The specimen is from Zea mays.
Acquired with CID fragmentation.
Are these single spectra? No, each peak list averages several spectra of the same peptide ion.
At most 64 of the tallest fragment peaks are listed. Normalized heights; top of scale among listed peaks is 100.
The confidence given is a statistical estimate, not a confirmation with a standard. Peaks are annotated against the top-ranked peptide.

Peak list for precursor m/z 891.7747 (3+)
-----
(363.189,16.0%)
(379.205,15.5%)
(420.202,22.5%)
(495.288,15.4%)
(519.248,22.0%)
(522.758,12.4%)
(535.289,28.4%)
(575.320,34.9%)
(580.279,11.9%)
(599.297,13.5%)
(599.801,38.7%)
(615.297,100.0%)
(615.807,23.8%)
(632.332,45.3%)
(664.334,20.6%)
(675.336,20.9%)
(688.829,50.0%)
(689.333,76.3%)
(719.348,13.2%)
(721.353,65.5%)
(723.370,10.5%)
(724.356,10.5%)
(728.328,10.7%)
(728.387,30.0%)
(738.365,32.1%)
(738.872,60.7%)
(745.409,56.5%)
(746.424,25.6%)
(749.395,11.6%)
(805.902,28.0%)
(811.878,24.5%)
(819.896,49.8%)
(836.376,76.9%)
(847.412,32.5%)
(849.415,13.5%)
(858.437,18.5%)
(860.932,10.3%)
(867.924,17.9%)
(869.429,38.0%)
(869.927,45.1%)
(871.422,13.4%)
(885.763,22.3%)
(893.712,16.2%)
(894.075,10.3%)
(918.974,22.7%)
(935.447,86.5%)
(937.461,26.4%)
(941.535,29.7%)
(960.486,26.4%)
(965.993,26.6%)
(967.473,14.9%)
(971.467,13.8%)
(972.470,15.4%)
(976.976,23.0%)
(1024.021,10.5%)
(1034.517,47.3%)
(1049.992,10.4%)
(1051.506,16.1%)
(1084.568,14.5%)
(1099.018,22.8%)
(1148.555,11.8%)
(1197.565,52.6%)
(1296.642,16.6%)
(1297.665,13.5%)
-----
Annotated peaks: b3+ 379.205 | b9++ 522.758 | y5+ 535.289 | b5+ 575.320 | b10++ 580.279 | y11++ 599.297 | b11++ 615.807 | y6+ 664.334 | b12++ 689.333 | y7+ 721.353 | b13++ 738.872 | b14-NH3++ 811.878 | y8+ 836.376 | b8+ 858.437 | b15-H2O++ 860.932 | b15++ 869.927 | parent-H2O+++ 885.763 | y9+ 935.447 | b17++ 976.976 | y10+ 1034.517 | y19++ 1049.992 | y11+ 1197.565 | y12+ 1296.642 | y12+ 13C 1297.665
Top hit: LHQPVPEGWN[Deamidated]AFVYVVDGEGVFGR
Confidence in the match: confident
Alternative assignments: n/a
Mods: deamidation on N10
Elemental formula: C125H177N31O35
Share of listed intensity explained: 45%
Backbone bonds with an ion: 14 of 23